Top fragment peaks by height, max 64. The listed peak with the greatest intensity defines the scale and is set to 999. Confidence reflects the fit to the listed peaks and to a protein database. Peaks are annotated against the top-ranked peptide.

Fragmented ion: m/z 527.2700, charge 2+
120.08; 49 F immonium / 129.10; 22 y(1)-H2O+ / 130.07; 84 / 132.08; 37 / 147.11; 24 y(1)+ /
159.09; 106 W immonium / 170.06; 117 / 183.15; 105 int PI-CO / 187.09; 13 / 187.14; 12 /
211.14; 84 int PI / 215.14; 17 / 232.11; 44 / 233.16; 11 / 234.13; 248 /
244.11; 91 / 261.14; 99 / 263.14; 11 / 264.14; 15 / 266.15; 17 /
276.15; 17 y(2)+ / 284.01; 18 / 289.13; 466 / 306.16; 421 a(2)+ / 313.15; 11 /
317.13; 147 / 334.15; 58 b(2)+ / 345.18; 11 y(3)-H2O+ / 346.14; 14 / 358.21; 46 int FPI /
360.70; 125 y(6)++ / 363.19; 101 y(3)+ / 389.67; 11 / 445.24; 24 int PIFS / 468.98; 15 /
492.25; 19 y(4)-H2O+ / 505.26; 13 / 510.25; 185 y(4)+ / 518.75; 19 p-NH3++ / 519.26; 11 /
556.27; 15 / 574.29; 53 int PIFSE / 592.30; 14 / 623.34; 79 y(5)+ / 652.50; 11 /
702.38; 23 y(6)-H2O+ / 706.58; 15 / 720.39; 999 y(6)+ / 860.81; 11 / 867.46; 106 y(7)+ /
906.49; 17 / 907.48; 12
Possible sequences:
1. WFPIFSEK, 90%
PTMs: none | Elemental formula: C54H72N10O12 | Theoretical neutral mass: 1052.5331 Da | Cleavages seen: 7 of 7 | Protein match: Procollagen-lysine,2-oxoglutarate 5-dioxygenase 2 (PLOD2, O00469) | Protein positions: 567-574 | Protein's organism: Homo sapiens | Precursor neutral mass: 1052.525 Da

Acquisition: The sample analysed here came from Homo sapiens. Peptides were fragmented with HCD.